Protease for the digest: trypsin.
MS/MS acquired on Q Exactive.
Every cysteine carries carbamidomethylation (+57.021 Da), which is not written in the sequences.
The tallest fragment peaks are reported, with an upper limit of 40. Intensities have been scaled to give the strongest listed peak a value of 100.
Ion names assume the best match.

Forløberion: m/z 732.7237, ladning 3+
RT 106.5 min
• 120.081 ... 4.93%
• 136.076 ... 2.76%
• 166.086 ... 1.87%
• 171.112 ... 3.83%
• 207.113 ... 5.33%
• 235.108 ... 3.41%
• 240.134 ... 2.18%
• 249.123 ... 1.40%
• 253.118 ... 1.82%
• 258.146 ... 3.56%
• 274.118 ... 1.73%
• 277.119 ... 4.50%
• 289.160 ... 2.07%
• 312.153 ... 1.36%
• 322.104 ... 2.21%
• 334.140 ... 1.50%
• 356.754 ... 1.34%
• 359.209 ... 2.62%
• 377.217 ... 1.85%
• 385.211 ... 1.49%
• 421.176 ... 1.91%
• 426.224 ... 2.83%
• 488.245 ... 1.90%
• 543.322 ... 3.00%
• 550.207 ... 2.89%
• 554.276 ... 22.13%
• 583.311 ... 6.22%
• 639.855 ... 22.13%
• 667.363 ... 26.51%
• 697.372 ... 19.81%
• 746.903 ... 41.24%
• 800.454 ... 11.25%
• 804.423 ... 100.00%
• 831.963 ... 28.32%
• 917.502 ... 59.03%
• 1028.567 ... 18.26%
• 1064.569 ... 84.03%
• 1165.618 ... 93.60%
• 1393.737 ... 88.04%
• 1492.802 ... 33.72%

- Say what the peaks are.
    289.16 y(2) +NR
  426.22 y(3) +H
  554.28 y(4) +Q
  667.36 y(5) +L
  804.42 y(6) +H
  917.50 y(7) +I
  1064.57 y(8) +F
  1165.62 y(9) +T
  583.31 y(9)²⁺
  639.86 y(10)²⁺ +L
  1393.74 y(11) +N(+0.98)
  697.37 y(11)²⁺
  1492.80 y(12) +V
  746.90 y(12)²⁺
  831.96 y(14)²⁺ +GL
  171.11 b(2) +LG
  258.15 b(3) +S
  240.13 b(3)-H2O
  207.11 int. SF-CO
  235.11 int. SF
  249.12 int. TF
  277.12 int. FE
  334.14 int. FEG
  120.08 imm F

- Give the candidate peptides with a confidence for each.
  1. LGSFEGLVN(+0.98)LTFIHLQHNR (99%)

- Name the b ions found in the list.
  b2 and b3.

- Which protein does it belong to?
  Lumican (LUM, P51884), residues 152 to 170.

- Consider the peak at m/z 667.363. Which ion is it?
  m/z 667.363 = y(5); the last 5 residues (LQHNR), charge 1+.